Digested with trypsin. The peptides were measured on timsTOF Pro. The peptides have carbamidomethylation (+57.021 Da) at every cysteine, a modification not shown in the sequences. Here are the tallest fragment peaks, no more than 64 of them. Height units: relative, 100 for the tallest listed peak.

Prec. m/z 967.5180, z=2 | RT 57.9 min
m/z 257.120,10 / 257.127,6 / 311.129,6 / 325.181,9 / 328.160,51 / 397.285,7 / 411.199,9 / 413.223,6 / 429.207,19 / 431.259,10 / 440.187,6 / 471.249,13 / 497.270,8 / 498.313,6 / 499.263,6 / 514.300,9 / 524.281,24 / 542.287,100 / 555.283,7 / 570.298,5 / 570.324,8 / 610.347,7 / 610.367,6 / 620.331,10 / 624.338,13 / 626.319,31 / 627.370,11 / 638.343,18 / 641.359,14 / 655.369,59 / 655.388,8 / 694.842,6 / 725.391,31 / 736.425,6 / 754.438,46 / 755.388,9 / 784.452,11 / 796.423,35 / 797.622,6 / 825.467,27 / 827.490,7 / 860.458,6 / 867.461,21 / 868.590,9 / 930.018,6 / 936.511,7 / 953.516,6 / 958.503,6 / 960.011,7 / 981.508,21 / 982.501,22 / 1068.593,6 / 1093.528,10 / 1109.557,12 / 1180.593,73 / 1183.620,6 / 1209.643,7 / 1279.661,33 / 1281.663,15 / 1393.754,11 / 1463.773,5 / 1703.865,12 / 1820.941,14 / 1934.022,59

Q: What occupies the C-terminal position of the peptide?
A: Histidine, i.e. H.

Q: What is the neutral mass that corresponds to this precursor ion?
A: 1933.021 Da, found by subtracting 1.00728 from the m/z and multiplying the difference by 2.

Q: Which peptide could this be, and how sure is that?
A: ITQQAIVAQNAAVQAVTAH
Chance of being right: 0.98

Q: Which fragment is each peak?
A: 257.12 internal QQ | 325.18 b3-18 | 328.16 y3 | 429.21 internal TQQA | 471.25 b4 | 524.28 b5-18 | 542.29 b5 | 555.28 y11^2+ | 626.32 y6 | 638.34 b6-17 | 655.37 b6 | 725.39 y7 | 736.43 b7-18 | 754.44 b7 | 796.42 y8 | 825.47 b8 | 860.46 y17^2+ | 867.46 y9 | 936.51 b9-17 | 958.50 prec-18^2+ | 981.51 y10 | 1109.56 y11 | 1180.59 y12 | 1209.64 b12 | 1279.66 y13 | 1463.77 y15 | 1820.94 y18 | 1934.02 prec

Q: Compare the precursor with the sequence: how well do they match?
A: The error is -8.6 ppm, given a calculated m/z of 967.5263.